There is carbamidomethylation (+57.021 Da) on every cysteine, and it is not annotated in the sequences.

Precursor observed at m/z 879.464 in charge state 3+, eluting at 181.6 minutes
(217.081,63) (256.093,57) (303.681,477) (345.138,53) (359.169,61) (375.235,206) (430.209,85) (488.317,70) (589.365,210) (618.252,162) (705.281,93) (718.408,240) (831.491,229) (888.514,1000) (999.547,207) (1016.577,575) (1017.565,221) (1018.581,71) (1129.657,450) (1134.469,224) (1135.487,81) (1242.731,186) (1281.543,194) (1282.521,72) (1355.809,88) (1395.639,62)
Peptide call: DTGACLSPFNAFLLLQGLETLSLR
Confidence in the match: secure
Could also be: none close
Matched intensity: 82%
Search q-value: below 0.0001
Neutral mass: 2635.370 Da
Residues whose order the peaks leave open: D1-T2, G3-A4, C5-L6, P8-A11, S22-R24
Annotation:
ion	m/z
y3	375.24
y4	488.32
y5	589.37
y6	718.41
y7	831.49
y8	888.51
y9	1016.58
y10	1129.66
y11	1242.73
y12	1355.81
b2	217.08
b4	345.14
b6	618.25
b7	705.28
b11	1134.47
b12	1281.54
y9-17	999.55
b3-18	256.09
int(PFN)	359.17
int(PFNA)	430.21

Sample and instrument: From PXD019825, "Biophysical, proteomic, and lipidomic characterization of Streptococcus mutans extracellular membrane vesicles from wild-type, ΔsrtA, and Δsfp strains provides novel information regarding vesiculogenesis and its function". This sample is of Streptococcus mutans serotype C origin. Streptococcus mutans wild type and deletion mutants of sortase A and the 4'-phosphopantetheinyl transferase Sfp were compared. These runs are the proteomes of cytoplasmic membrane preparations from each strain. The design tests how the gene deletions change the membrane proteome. Digestion protease: trypsin. The instrument was Q Exactive HF.